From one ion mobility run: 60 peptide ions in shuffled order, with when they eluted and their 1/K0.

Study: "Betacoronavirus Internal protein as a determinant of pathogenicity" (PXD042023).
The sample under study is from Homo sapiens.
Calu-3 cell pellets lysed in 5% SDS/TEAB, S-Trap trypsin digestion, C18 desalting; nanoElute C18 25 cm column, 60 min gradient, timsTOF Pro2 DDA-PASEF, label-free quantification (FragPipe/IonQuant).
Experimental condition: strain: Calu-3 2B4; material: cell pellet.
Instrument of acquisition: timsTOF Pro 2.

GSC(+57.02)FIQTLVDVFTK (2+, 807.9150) RT 55.4 min; 1/K0 = 1.079
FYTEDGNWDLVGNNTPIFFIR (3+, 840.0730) RT 53.8 min; 1/K0 = 0.962
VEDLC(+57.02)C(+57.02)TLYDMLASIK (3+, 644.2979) RT 55.8 min; 1/K0 = 0.873
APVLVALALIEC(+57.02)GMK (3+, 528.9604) RT 54.7 min; 1/K0 = 0.860
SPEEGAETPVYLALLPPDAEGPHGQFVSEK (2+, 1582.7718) RT 46.1 min; 1/K0 = 1.473
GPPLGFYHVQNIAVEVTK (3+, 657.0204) RT 40.8 min; 1/K0 = 0.957
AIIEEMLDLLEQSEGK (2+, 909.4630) RT 56.7 min; 1/K0 = 1.163
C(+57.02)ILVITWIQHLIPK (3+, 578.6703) RT 55.6 min; 1/K0 = 0.896
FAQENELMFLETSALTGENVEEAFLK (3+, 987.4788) RT 56.3 min; 1/K0 = 1.196
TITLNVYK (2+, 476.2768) RT 24.9 min; 1/K0 = 0.823
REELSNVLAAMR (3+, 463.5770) RT 35.1 min; 1/K0 = 0.790
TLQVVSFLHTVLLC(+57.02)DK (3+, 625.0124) RT 51.1 min; 1/K0 = 0.900
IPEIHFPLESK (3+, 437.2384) RT 38.9 min; 1/K0 = 0.776
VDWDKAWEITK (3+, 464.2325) RT 38.0 min; 1/K0 = 0.771
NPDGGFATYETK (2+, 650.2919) RT 22.2 min; 1/K0 = 0.919
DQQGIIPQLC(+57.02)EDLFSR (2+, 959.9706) RT 51.4 min; 1/K0 = 1.165
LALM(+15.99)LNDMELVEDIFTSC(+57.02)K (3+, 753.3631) RT 56.1 min; 1/K0 = 0.994
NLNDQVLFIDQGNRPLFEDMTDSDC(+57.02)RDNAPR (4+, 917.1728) RT 44.8 min; 1/K0 = 1.034
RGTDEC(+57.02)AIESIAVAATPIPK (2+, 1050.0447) RT 40.2 min; 1/K0 = 1.210
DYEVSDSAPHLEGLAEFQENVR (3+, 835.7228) RT 42.5 min; 1/K0 = 1.069
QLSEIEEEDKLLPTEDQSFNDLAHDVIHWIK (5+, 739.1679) RT 51.6 min; 1/K0 = 0.994
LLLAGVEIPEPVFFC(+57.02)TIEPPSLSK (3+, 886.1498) RT 57.5 min; 1/K0 = 1.006
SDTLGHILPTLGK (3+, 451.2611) RT 37.3 min; 1/K0 = 0.807
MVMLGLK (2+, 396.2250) RT 32.7 min; 1/K0 = 0.753
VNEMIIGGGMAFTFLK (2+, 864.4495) RT 51.6 min; 1/K0 = 1.131
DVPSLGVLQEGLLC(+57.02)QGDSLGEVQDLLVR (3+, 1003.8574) RT 56.8 min; 1/K0 = 1.072
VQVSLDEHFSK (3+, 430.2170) RT 25.2 min; 1/K0 = 0.767
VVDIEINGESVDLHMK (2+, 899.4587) RT 39.7 min; 1/K0 = 1.203
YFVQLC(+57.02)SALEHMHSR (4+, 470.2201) RT 36.6 min; 1/K0 = 0.764
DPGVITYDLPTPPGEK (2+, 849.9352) RT 41.1 min; 1/K0 = 1.098
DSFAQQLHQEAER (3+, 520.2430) RT 24.6 min; 1/K0 = 0.809
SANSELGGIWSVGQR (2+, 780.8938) RT 38.5 min; 1/K0 = 1.037
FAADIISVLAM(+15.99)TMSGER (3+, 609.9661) RT 55.8 min; 1/K0 = 0.884
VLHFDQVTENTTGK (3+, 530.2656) RT 25.2 min; 1/K0 = 0.784
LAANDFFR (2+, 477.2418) RT 34.5 min; 1/K0 = 0.835
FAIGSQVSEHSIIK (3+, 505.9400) RT 31.7 min; 1/K0 = 0.805
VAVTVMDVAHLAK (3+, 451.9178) RT 36.7 min; 1/K0 = 0.822
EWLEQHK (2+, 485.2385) RT 13.0 min; 1/K0 = 0.815
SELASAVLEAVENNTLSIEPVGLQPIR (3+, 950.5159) RT 55.8 min; 1/K0 = 1.032
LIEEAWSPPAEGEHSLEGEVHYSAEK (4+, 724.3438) RT 36.6 min; 1/K0 = 1.000
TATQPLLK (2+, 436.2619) RT 16.7 min; 1/K0 = 0.780
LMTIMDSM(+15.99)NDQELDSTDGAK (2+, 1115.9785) RT 36.8 min; 1/K0 = 1.217
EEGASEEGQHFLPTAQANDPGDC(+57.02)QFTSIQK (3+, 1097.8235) RT 36.6 min; 1/K0 = 1.075
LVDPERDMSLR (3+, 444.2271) RT 27.2 min; 1/K0 = 0.771
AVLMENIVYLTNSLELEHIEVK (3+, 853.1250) RT 52.9 min; 1/K0 = 1.091
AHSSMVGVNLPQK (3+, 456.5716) RT 21.8 min; 1/K0 = 0.782
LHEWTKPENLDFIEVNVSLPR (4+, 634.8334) RT 44.3 min; 1/K0 = 0.909
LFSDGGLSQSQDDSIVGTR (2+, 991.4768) RT 37.1 min; 1/K0 = 1.160
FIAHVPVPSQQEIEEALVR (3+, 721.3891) RT 45.1 min; 1/K0 = 0.918
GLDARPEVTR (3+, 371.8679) RT 15.3 min; 1/K0 = 0.766
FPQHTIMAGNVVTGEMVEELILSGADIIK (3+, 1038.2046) RT 56.6 min; 1/K0 = 1.152
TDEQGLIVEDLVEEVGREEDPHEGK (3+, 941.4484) RT 47.3 min; 1/K0 = 1.024
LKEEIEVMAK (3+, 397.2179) RT 22.3 min; 1/K0 = 0.781
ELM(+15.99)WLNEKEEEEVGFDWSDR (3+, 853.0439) RT 45.1 min; 1/K0 = 1.080
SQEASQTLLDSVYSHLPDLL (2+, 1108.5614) RT 55.5 min; 1/K0 = 1.251
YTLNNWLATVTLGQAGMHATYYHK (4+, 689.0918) RT 46.0 min; 1/K0 = 0.953
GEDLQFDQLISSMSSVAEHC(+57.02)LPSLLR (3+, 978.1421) RT 56.9 min; 1/K0 = 1.049
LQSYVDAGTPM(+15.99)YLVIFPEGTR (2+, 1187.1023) RT 48.4 min; 1/K0 = 1.298
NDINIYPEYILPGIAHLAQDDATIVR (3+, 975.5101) RT 53.1 min; 1/K0 = 1.073
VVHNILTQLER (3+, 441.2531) RT 30.4 min; 1/K0 = 0.773